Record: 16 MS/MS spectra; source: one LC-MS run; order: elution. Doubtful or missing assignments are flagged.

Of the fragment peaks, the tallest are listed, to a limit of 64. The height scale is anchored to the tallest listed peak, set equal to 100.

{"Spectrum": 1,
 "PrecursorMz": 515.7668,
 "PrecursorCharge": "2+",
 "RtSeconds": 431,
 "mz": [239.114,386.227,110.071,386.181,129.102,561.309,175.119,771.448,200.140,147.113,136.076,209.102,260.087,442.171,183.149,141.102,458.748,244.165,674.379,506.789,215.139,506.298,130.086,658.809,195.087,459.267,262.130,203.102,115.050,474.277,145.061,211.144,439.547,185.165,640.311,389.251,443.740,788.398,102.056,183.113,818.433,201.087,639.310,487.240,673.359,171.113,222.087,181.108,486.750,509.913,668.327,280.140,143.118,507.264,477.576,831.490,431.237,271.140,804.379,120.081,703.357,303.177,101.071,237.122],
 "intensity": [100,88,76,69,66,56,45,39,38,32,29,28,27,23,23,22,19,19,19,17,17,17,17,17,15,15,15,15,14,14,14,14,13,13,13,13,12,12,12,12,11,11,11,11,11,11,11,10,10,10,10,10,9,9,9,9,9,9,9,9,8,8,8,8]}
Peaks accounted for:
175.119,y1 +R
474.277,y3 +GK(+114.04)
561.309,y4 +S
771.448,y6 +PI
386.227,y6(2+)
443.740,y7(2+) +D
145.061,b2 +SG
260.087,b3 +D
Suggested sequence: SGDPISGK(+114.04)R
Confidence in the match: very strong, 98%
Competing matches: none close
Theoretical neutral mass: 1029.5203 Da; Error: -1.2 ppm; Measured neutral mass: 1029.519 Da

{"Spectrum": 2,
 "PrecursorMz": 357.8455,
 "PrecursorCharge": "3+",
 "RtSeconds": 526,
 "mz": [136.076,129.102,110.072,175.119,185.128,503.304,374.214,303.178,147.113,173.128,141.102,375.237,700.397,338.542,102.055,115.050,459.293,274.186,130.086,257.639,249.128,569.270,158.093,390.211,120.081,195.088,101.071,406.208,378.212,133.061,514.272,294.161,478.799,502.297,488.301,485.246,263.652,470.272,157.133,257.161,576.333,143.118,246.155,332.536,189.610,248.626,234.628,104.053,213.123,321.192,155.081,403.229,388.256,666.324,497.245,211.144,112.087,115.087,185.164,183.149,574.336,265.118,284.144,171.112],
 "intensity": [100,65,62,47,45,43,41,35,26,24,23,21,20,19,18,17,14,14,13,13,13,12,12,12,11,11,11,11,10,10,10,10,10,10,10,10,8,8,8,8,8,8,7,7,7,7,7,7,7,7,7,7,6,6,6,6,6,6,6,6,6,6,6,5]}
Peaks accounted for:
175.119,y1 +R
246.155,y2 +A
303.178,y3 +G
374.214,y4 +A
666.324,y6 +YE
406.208,b2 +K(+114.04)Y
569.270,b3 +Y
158.093,y1-17
485.246,y5-18
378.212,a2
102.055,immonium E
112.087,immonium R-17
136.076,immonium Y
Suggested sequence: K(+114.04)YYEAGAR
Confidence in the match: very strong, 99%
Competing matches: none close
Theoretical neutral mass: 1070.5145 Da; Error: +0.2 ppm; Measured neutral mass: 1070.515 Da

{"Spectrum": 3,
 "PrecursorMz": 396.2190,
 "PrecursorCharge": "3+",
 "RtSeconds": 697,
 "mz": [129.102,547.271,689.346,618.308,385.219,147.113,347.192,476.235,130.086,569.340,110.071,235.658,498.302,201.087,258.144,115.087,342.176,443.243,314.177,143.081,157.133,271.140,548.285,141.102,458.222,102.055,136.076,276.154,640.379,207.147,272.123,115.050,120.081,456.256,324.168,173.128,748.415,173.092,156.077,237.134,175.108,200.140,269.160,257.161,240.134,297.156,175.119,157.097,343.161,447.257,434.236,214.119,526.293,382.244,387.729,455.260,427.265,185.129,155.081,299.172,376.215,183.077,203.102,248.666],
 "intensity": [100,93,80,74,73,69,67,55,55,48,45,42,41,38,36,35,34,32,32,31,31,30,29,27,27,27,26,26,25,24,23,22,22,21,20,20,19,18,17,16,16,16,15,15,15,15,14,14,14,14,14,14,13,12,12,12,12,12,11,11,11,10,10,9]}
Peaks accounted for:
147.113,y1 +K
276.154,y2 +E
347.192,y3 +A
476.235,y4 +E
547.271,y5 +A
618.308,y6 +A
689.346,y7 +A
385.219,b3 +AK(+114.04)A
498.302,b4 +I
569.340,b5 +A
640.379,b6 +A
129.102,y1-18
130.086,y1-17
258.144,y2-18
458.222,y4-18
297.156,b2-17
115.087,int(AA-28)
143.081,int(AA)
157.133,int(AI-28)
173.092,int(AE-28)
183.077,int(AE-18)
185.129,int(AI)
201.087,int(AE)
214.119,int(AAA)
272.123,int(AAE)
343.161,int(AAAE)
427.265,int(K(+114.04)AI)
102.055,immonium E
Suggested sequence: AK(+114.04)AIAAAEAEK
Confidence in the match: very strong, 99%
Competing matches: none close
Theoretical neutral mass: 1185.6354 Da; Error: -0.2 ppm; Measured neutral mass: 1185.635 Da

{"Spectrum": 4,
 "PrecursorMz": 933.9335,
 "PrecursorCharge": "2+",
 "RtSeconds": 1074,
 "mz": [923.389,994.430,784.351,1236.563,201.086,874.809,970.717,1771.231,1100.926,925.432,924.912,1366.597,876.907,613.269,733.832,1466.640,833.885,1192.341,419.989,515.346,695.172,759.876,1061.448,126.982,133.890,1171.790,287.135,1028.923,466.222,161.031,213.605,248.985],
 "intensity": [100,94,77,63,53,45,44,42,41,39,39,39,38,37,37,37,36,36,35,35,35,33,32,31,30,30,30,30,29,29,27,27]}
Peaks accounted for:
923.389,y9
994.430,y10 +A
1236.563,y11 +K(+114.04)
1466.640,y13 +TE
733.832,y13(2+)
784.351,y14(2+) +T
833.885,y15(2+) +V
201.086,b2 +AE
613.269,b6-18
924.912,p-18(2+)
Suggested sequence: AEVTTEK(+114.04)ASSAEEDGTK
Confidence in the match: strong, 90%
Competing matches: none close
Theoretical neutral mass: 1865.8490 Da; Error: +1.8 ppm; Measured neutral mass: 1865.852 Da

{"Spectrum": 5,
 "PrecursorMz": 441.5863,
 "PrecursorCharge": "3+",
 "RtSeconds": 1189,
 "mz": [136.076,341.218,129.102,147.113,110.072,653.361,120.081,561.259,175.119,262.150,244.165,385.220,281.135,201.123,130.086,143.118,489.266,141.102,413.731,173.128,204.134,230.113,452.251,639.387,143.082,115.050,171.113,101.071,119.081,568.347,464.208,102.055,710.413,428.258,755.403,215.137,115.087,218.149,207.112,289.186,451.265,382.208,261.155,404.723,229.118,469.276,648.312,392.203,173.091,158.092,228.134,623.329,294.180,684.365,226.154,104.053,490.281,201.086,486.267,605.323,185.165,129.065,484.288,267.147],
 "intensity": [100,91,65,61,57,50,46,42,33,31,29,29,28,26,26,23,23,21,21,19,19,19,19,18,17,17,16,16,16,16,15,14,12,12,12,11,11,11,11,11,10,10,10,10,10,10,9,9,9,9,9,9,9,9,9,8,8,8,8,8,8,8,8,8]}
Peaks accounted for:
147.113,y1 +K
244.165,y2 +P
341.218,y3 +P
171.113,y3(2+)
469.276,y4 +Q
568.347,y5 +V
639.387,y6 +A
710.413,y7 +A
229.118,b2 +VE
684.365,b6
755.403,b7 +A
129.102,y1-18
130.086,y1-17
226.154,y2-18
451.265,y4-18
452.251,y4-17
201.123,a2
385.220,int(K(+114.04)AA)
101.071,immonium Q
102.055,immonium E
Suggested sequence: VEK(+114.04)AAAAVQPPK
Confidence in the match: very strong, 99%
Competing matches: none close
Theoretical neutral mass: 1321.7354 Da; Error: +1.3 ppm; Taxon: Arabidopsis thaliana; Measured neutral mass: 1321.737 Da

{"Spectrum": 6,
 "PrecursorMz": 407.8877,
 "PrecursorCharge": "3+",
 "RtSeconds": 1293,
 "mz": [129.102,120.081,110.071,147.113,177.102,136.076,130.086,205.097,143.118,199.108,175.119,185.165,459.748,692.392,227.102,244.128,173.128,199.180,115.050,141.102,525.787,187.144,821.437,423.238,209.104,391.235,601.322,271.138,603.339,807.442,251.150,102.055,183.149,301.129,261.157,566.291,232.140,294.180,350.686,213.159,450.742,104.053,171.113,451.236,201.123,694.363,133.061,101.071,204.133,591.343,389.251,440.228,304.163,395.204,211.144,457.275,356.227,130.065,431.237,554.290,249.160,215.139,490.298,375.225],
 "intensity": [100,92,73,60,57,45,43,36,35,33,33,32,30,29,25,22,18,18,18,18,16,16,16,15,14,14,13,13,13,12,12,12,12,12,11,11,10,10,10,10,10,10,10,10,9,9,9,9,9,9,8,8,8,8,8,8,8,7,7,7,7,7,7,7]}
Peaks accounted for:
147.113,y1 +K
389.251,y2 +K(+114.04)
490.298,y3 +T
591.343,y4 +T
692.392,y5 +T
821.437,y6 +E
459.748,y7(2+) +P
205.097,b2 +GF
304.163,b3 +V
129.102,y1-18
130.086,y1-17
450.742,y7-18(2+)
451.236,y7-17(2+)
177.102,a2
102.055,immonium E
120.081,immonium F
Suggested sequence: GFVPETTTK(+114.04)K
Confidence in the match: very strong, 99%
Competing matches: none close
Theoretical neutral mass: 1220.6401 Da; Error: +1.0 ppm; Measured neutral mass: 1220.641 Da

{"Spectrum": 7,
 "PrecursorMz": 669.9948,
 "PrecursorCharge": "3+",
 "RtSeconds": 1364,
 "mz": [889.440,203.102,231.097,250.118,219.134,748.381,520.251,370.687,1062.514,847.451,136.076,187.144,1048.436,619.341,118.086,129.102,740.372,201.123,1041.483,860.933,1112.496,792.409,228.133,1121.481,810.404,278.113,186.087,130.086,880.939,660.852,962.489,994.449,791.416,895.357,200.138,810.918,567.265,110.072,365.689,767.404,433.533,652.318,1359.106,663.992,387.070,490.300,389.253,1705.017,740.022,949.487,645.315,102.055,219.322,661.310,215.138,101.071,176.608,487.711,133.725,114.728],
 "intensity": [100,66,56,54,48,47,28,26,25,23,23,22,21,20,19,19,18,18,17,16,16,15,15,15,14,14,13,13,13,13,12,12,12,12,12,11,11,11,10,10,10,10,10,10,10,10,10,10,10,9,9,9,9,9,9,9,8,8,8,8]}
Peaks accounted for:
389.253,y2 +K(+114.04)K
490.300,y3 +T
619.341,y4 +E
748.381,y5 +E
847.451,y6 +V
810.404,y13(2+)
860.933,y14(2+) +T
889.440,y15(2+) +G
231.097,b2 +TE
1048.436,b10
129.102,y1-18
130.086,y1-17
365.689,y5-18(2+)
880.939,y15-17(2+)
203.102,a2
663.992,p-18(3+)
102.055,immonium E
Suggested sequence: TEGTSGEKEEIVEETK(+114.04)K
Confidence in the match: very strong, 98%
Competing matches: none close
Theoretical neutral mass: 2006.9644 Da; Error: -0.9 ppm; Measured neutral mass: 2006.963 Da

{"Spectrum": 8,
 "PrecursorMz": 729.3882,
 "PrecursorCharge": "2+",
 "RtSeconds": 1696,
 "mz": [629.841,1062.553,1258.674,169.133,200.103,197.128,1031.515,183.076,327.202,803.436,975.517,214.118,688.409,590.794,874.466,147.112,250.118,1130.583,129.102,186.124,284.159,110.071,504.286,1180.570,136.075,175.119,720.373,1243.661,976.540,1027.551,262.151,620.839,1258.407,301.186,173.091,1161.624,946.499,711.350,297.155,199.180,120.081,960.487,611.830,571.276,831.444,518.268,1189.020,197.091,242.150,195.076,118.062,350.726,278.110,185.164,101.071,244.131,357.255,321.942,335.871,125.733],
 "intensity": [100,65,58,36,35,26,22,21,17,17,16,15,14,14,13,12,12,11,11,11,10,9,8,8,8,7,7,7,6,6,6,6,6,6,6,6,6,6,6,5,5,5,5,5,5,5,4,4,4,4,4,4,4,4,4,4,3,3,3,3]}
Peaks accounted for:
175.119,y1 +R
262.151,y2 +S
504.286,y3 +K(+114.04)
688.409,y5 +AL
803.436,y6 +D
874.466,y7 +A
975.517,y8 +T
1062.553,y9 +S
1161.624,y10 +V
1258.674,y11 +P
629.841,y11(2+)
200.103,b2 +AQ
297.155,b3 +P
620.839,y11-18(2+)
183.076,b2-17
169.133,int(PV-28)
173.091,int(TA)
197.128,int(PV)
284.159,int(PVS)
571.276,int(PVSTAD)
101.071,immonium Q
Suggested sequence: AQPVSTADALK(+114.04)SR
Confidence in the match: very strong, 99%
Competing matches: none close
Theoretical neutral mass: 1456.7634 Da; Error: -1.1 ppm; Measured neutral mass: 1456.762 Da

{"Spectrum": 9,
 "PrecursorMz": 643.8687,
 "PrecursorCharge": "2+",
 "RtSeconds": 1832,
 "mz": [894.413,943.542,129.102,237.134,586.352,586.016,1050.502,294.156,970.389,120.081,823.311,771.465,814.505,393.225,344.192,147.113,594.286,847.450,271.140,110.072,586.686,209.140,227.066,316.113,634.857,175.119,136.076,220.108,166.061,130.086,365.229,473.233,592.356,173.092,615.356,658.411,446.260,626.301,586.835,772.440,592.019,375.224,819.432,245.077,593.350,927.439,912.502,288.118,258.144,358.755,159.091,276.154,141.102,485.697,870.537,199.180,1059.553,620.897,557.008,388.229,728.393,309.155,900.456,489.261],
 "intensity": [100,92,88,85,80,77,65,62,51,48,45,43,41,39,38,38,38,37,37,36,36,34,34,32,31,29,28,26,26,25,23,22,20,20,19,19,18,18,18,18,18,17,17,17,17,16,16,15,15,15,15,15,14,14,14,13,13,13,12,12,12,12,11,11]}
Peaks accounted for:
147.113,y1 +K
276.154,y2 +E
375.224,y3 +V
446.260,y4 +A
658.411,y6 +VL
814.505,y8 +GV
943.542,y9 +E
593.350,y10(2+) +K(+114.04)
344.192,b2 +TK(+114.04)
473.233,b3 +E
728.393,b6 +GVV
129.102,y1-18
130.086,y1-17
258.144,y2-18
634.857,p-18(2+)
Suggested sequence: TK(+114.04)EGVVLAVEK
Confidence in the match: very strong, 99%
Competing matches: none close
Theoretical neutral mass: 1285.7242 Da; Error: -1.0 ppm; Measured neutral mass: 1285.723 Da

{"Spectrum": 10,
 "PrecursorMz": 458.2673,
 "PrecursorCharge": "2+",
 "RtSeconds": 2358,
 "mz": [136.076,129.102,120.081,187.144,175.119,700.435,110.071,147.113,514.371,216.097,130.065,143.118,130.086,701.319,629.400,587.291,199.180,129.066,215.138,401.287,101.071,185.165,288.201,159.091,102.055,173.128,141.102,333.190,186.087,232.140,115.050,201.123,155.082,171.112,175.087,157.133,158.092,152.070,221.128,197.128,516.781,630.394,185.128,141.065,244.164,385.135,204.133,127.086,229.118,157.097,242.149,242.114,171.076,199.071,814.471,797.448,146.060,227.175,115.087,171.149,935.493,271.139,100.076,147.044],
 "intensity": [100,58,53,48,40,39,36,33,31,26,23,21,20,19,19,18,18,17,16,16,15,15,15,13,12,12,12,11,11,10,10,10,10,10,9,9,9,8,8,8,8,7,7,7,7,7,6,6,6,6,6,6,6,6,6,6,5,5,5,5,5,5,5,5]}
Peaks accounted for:
175.119,y1 +R
288.201,y2 +I
401.287,y3 +L
514.371,y4 +L
629.400,y5 +D
700.435,y6 +A
814.471,y7 +N
216.097,b2 +TN
158.092,y1-17
797.448,y7-17
199.071,b2-17
385.135,b4-17
Suggested sequence: TNADLLIR
Confidence in the match: very strong, 99%
Competing matches: none close
Theoretical neutral mass: 914.5185 Da; Error: +1.7 ppm; Measured neutral mass: 914.520 Da

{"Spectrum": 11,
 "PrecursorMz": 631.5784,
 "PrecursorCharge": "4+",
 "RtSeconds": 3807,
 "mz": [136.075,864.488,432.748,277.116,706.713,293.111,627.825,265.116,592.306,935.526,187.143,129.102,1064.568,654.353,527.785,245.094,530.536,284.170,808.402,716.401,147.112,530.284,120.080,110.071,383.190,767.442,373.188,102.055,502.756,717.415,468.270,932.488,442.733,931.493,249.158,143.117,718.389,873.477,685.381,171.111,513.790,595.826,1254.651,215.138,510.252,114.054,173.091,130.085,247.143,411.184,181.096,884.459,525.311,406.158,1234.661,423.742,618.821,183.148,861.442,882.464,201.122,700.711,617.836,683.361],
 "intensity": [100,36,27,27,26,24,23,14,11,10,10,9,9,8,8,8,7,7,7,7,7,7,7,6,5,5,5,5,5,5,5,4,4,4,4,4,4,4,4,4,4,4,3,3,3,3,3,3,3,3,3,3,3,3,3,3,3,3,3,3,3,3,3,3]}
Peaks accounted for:
147.112,y1 +K
284.170,y2 +H
525.311,y4 +QI
654.353,y5 +E
767.442,y6 +L
864.488,y7 +P
432.748,y7(2+)
935.526,y8 +A
468.270,y8(2+)
1064.568,y9 +E
1234.661,y11 +GL
617.836,y11(2+)
873.477,y15(2+)
706.713,y18(3+) +PM(+15.99)K
530.284,y18(4+)
114.054,b1 +(+42.01)-A
277.116,b2 +Y
406.158,b3 +E
129.102,y1-18
130.085,y1-17
423.742,y7-18(2+)
143.117,int(GL-28)
171.111,int(GL)
245.094,int(PM(+15.99))
265.116,int(YE-28)
293.111,int(YE)
373.188,int(PM(+15.99)K)
718.389,int(PLEQIH)
102.055,immonium E
110.071,immonium H
136.075,immonium Y
530.536,y18(4+) M+1
Suggested sequence: (+42.01)-AYEPM(+15.99)KPTK(+114.04)AGLEAPLEQIHK
Confidence in the match: moderate, 65%
Competing matches: (+42.01)-AYEPM(+15.99)K(+114.04)PTKAGLEAPLEQIHK (very weak, 35%)
Localization is not certain.
Taxon: Arabidopsis thaliana; Measured neutral mass: 2522.284 Da

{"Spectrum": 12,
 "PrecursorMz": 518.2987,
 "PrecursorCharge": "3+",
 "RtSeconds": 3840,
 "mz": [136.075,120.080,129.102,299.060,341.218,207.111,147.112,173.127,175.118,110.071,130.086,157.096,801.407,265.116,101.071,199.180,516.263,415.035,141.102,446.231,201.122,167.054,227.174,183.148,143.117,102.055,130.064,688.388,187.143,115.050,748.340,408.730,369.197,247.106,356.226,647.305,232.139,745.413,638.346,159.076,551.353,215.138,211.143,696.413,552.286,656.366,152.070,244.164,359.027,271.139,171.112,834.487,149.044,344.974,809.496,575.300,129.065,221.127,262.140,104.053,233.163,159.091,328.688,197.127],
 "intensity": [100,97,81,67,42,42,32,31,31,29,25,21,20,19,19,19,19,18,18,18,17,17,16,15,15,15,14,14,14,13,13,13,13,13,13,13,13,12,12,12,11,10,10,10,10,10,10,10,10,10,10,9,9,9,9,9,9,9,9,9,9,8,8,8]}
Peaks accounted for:
147.112,y1 +K
244.164,y2 +P
341.218,y3 +P
171.112,y3(2+)
551.353,y5 +PL
129.102,y1-18
130.086,y1-17
101.071,immonium Q
136.075,immonium Y
Suggested sequence: NK(+114.04)YQIQIPLPPK
Confidence in the match: strong, 90%
Competing matches: none close
Theoretical neutral mass: 1551.8773 Da; Error: -2.0 ppm; Taxon: Arabidopsis thaliana; Measured neutral mass: 1551.874 Da

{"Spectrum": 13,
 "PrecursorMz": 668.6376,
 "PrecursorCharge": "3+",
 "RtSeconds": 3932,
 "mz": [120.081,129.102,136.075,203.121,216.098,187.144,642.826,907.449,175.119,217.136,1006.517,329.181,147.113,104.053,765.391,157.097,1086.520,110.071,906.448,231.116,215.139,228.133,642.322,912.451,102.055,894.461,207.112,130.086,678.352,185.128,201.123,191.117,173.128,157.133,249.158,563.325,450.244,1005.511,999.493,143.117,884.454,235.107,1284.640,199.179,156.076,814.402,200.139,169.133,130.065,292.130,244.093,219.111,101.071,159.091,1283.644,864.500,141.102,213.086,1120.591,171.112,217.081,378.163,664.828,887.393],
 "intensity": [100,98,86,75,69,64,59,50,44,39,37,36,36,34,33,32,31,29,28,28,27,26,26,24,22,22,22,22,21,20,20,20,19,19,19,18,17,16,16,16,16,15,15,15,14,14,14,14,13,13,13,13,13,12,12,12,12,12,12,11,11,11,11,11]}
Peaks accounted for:
175.119,y1 +R
450.244,y3 +FQ
563.325,y4 +L
678.352,y5 +D
765.391,y6 +S
912.451,y7 +F
999.493,y8 +S
1086.520,y9 +S
664.828,y10(2+) +K(+114.04)
887.393,y14(2+)
231.116,b2 +MV
894.461,y7-18
203.121,a2
101.071,immonium Q
102.055,immonium E
104.053,immonium M
120.081,immonium F
Suggested sequence: MVENDSK(+114.04)SSFSDLFQR
Confidence in the match: strong, 90%
Competing matches: none close
Theoretical neutral mass: 2002.9055 Da; Error: -7.2 ppm; Measured neutral mass: 2002.891 Da

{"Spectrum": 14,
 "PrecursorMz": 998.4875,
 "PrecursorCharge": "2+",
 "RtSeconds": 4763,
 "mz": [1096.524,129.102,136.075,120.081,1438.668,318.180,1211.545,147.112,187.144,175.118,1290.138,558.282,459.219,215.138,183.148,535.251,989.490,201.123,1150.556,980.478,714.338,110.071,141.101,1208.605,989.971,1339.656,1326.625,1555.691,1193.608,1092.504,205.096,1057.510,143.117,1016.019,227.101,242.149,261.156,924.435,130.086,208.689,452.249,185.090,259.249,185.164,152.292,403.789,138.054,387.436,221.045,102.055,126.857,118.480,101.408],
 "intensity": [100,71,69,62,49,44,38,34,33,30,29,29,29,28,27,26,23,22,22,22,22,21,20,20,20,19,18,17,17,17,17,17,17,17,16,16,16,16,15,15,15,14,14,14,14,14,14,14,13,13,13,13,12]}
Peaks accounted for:
147.112,y1 +K
452.249,y4 +FSA
714.338,y6 +FD
1096.524,y10
1211.545,y11 +D
1438.668,y13 +NL
459.219,b3 +DTK(+114.04)
558.282,b4 +V
129.102,y1-18
130.086,y1-17
201.123,y2-17
980.478,b8-17
989.490,p-18(2+)
989.971,p-17(2+)
102.055,immonium E
120.081,immonium F
Suggested sequence: DTK(+114.04)VNLDPEGVFDFSAK
Confidence in the match: strong, 90%
Competing matches: none close
Theoretical neutral mass: 1994.9585 Da; Error: +1.0 ppm; Measured neutral mass: 1994.960 Da

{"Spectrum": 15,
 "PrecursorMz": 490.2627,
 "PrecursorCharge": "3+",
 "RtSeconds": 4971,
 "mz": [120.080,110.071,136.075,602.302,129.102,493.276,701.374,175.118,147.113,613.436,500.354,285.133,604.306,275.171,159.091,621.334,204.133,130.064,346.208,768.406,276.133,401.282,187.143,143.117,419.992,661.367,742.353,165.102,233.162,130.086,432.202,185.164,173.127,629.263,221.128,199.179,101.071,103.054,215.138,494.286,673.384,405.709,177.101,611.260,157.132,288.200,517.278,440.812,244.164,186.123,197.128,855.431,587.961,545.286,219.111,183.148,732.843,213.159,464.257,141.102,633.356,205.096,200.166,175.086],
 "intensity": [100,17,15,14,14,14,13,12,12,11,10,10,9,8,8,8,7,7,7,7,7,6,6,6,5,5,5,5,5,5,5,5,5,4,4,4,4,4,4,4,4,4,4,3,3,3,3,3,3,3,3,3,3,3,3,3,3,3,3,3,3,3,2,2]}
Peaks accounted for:
147.113,y1 +K
204.133,y2 +G
275.171,y3 +A
346.208,y4 +A
493.276,y5 +F
621.334,y6 +Q
768.406,y7 +F
285.133,b2 +HF
432.202,b3 +F
545.286,b4 +I
602.302,b5 +G
701.374,b6 +V
129.102,y1-18
130.086,y1-17
186.123,y2-18
604.306,y6-17
673.384,a6
219.111,int(FA)
276.133,int(FQ)
101.071,immonium Q
110.071,immonium H
120.080,immonium F
Suggested sequence: HFFIGVFQFAAGK
Confidence in the match: very strong, 99%
Competing matches: none close
Theoretical neutral mass: 1467.7663 Da; Error: -0.0 ppm; Measured neutral mass: 1467.766 Da

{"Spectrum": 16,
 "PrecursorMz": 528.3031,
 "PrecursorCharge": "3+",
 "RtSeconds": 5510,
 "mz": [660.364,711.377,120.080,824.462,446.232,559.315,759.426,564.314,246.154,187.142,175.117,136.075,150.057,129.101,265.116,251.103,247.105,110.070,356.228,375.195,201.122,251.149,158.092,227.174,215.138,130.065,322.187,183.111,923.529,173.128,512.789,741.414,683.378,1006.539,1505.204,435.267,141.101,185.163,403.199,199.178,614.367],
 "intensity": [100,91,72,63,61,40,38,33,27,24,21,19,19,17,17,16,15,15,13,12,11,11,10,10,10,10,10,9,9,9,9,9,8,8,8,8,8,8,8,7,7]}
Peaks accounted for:
175.117,y1 +R
246.154,y2 +A
375.195,y3 +E
446.232,y4 +A
559.315,y5 +L
660.364,y6 +T
759.426,y7 +V
251.149,b2 +HL
322.187,b3 +A
435.267,b4 +I
564.314,b5 +E
711.377,b6 +F
824.462,b7 +L
923.529,b8 +V
512.789,b9(2+) +T
158.092,y1-17
741.414,y7-18
683.378,a6
173.128,int(VT-28)
183.111,int(VT-18)
187.142,int(TL-28)
201.122,int(VT)
215.138,int(TL)
110.070,immonium H
120.080,immonium F
Suggested sequence: HLAIEFLVTLAEAR
Confidence in the match: very strong, 99%
Competing matches: none close
Theoretical neutral mass: 1581.8879 Da; Error: -0.3 ppm; Measured neutral mass: 1581.887 Da

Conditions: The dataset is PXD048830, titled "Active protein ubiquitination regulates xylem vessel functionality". The analysed material came from Arabidopsis thaliana. Sample conditions: material: seedling; treatment: dexamethasone (DEX); dose: 10 uM; time: 6 h; medium: Murashige and Skoog medium; extract: ubiquitin remnant (K-ε-GG) peptide immunoprecipitation. The protease here was trypsin. The measurements used Q Exactive Plus as the mass spectrometer and HCD for fragmentation.